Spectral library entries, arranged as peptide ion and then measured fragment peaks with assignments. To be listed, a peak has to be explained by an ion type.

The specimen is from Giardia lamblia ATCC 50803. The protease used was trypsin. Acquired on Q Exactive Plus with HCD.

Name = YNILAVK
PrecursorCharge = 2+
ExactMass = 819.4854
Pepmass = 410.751
  peak(72.082, 30) <immonium V>
  peak(84.081, 18) <immonium K-NH3>
  peak(86.097, 100) <immonium L/I>
  peak(87.056, 5) <immonium N>
  peak(129.102, 21) <y1-H2O>
  peak(130.087, 9) <y1-NH3>
  peak(136.076, 84) <immonium Y>
  peak(147.113, 24) <y1>
  peak(246.181, 6) <y2>
  peak(261.087, 5) <b2-NH3>
  peak(278.114, 11) <b2>
  peak(317.219, 9) <y3>
  peak(430.305, 7) <y4>
  peak(543.388, 8) <y5>
  peak(657.433, 5) <y6>
Certainty: almost certain, 99%

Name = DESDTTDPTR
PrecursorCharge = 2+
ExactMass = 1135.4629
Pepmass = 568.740
  peak(84.045, 30) <immonium E-H2O>
  peak(88.040, 21) <a1>
  peak(102.055, 31) <immonium E>
  peak(175.119, 48) <y1>
  peak(217.082, 100) <a2>
  peak(245.077, 72) <b2>
  peak(373.219, 71) <y3>
  peak(488.248, 15) <y4>
  peak(589.294, 19) <y5>
  peak(690.340, 33) <y6>
  peak(805.366, 21) <y7>
  peak(892.401, 49) <y8>
Certainty: almost certain, 99%

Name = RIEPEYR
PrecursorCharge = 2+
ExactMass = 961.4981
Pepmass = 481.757
  peak(70.066, 22) <immonium P>
  peak(84.045, 18) <immonium E-H2O>
  peak(86.097, 19) <immonium L/I>
  peak(102.055, 72) <immonium E>
  peak(112.087, 13) <immonium R-NH3>
  peak(136.076, 21) <immonium Y>
  peak(158.092, 10) <y1-NH3>
  peak(175.119, 34) <y1>
  peak(338.182, 100) <y2>
  peak(399.235, 28) <b3>
  peak(472.752, 10) <parent-H2O++>
  peak(473.244, 61) <parent-NH3++>
  peak(564.281, 19) <y4>
  peak(597.336, 18) <a5>
  peak(625.332, 66) <b5>
  peak(806.404, 15) <y6>
Certainty: almost certain, 98%